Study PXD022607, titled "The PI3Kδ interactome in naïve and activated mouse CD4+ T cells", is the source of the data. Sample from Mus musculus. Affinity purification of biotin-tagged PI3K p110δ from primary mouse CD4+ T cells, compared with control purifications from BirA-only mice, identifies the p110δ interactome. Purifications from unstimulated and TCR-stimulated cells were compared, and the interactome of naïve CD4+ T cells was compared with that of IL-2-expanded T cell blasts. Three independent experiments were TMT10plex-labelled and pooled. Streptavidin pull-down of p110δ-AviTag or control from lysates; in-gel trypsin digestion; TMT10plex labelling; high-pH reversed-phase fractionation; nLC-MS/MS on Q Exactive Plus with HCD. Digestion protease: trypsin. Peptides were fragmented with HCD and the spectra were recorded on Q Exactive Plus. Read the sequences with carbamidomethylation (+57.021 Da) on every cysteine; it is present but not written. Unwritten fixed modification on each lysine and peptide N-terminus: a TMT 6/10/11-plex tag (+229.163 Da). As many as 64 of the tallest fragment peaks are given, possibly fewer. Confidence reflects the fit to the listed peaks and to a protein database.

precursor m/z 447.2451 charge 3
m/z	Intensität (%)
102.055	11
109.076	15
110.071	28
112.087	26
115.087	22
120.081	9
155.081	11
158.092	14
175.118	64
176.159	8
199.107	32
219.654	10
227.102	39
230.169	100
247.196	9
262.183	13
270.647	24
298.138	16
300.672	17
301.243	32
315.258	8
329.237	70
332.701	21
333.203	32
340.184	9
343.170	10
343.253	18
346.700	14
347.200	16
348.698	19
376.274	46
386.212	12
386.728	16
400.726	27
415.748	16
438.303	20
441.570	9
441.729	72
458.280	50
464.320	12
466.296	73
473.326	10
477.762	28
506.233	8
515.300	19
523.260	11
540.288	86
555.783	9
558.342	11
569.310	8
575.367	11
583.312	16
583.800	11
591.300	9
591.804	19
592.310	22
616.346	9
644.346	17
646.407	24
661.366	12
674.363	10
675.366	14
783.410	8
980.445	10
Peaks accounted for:
102.055 immonium E
112.087 immonium R-NH3
158.092 y1-NH3
175.118 y1
230.169 cleaved tag
270.647 y5(2+)
315.258 a1
340.184 y6-NH3(2+)
343.170 internal-GER
343.253 b1
348.698 y6(2+)
386.212 y3
400.726 b5(2+)
441.570 parent-NH3(3+)
441.729 y8(2+)
458.280 b2
477.762 b7(2+)
515.300 b3
523.260 y5-NH3
540.288 y5
583.312 b9(2+)
616.346 a4
644.346 b4
980.445 y9-NH3
Rank 1: LDGERPGPNR (prob. 0.99)
Elemental formula: C53[13C]4H95N18[15N]O18 | Monoisotopic mass: 1338.7207 Da | Intensity explained: 46% | Bond coverage: 7 of 9 | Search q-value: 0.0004 | Protein: Metastasis-associated protein MTA1 (Mta1, Q8K4B0) | Residues whose order the peaks leave open: P6-G7, P8-N9